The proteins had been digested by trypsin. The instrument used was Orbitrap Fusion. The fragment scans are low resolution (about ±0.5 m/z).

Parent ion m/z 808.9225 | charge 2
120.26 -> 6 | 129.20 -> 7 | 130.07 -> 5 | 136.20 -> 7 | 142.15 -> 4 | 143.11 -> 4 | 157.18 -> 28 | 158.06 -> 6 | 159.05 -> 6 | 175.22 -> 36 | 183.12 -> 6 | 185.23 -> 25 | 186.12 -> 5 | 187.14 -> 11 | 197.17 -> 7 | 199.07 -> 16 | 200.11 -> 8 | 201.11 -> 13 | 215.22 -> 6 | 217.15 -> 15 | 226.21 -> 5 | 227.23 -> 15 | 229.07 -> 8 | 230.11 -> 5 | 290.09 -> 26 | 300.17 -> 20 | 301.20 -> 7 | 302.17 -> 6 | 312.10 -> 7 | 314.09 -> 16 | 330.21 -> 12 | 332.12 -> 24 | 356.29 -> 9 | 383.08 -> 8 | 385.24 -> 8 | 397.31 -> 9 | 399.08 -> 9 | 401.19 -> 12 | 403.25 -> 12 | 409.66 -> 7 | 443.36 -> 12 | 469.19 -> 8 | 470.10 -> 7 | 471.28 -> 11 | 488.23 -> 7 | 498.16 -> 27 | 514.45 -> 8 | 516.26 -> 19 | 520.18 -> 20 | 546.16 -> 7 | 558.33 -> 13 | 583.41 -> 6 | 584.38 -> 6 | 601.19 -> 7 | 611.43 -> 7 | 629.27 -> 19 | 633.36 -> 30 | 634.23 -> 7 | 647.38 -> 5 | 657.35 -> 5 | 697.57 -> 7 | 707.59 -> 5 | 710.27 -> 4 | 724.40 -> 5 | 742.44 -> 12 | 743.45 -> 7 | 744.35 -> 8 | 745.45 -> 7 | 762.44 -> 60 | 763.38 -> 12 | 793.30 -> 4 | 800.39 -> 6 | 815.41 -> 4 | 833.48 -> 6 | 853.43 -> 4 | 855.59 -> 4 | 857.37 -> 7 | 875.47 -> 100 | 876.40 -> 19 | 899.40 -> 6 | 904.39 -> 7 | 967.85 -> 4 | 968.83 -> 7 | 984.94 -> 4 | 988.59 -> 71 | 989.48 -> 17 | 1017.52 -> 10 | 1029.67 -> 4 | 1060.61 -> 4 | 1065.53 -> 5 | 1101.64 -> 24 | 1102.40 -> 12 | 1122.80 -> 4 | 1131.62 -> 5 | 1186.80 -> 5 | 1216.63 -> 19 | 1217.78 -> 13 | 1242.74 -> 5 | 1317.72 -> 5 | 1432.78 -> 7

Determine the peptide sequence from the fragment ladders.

The neutral mass of the precursor (m/z 808.9225, 2+) is 1615.830 Da.

With water plus a proton (19.018) as the starting point, the y ladder from the C-terminus reads:
y1 175.22: +156.20 = R
y2 290.09: +114.87 = D
y4 520.18: +230.09 = a gap (could be D + D, or E + T, or M + V, in either order)
y5 633.36: +113.18 = L/I
y6 762.44: +129.08 = E
y7 875.47: +113.03 = L/I
y8 988.59: +113.12 = L/I
y9 1101.64: +113.05 = L/I
y10 1216.63: +114.99 = D
y11 1317.72: +101.09 = T
y12 1432.78: +115.06 = D
The whole peptide (MH+) lies 184.06 above the last y ion, matching a gap (could be A + L/I, or P + S, in either order)

The b series goes from the N-terminus, and its starting value is a proton (1.007):
b2 185.23: +184.22 = a gap (could be A + L/I, or P + S, in either order)
b3 300.17: +114.94 = D
b4 401.19: +101.02 = T
b5 516.26: +115.07 = D
b6 629.27: +113.01 = L/I
b7 742.44: +113.17 = L/I
b8 855.59: +113.15 = L/I

Partial sequence: [184.22 Da]DTDLLLEL[230.09 Da]DR. Any L could be I.

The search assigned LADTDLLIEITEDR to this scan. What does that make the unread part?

Gap 184.22 -> LA (184.121)
Gap 230.09 -> TE (230.090)
Calculated mass 1615.830 Da; observed 1615.830 Da.

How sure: 0.99
Ion assignments: 157.18 is a2 or y1-H2O, 175.22 is y1, 185.23 is b2, 290.09 is y2, 300.17 is b3, 401.19 is b4, 488.23 is a5, 498.16 is b5-H2O, 516.26 is b5, 520.18 is y4, 611.43 is b6-H2O, 629.27 is b6, 633.36 is y5, 634.23 is y5+i, 724.40 is b7-H2O, 742.44 is b7, 743.45 is b7+i, 744.35 is y6-H2O, 762.44 is y6, 763.38 is y6+i, 855.59 is b8, 857.37 is y7-H2O, 875.47 is y7, 876.40 is y7+i, 988.59 is y8, 989.48 is y8+i, 1101.64 is y9, 1216.63 is y10, 1217.78 is y10+i, 1317.72 is y11, 1432.78 is y12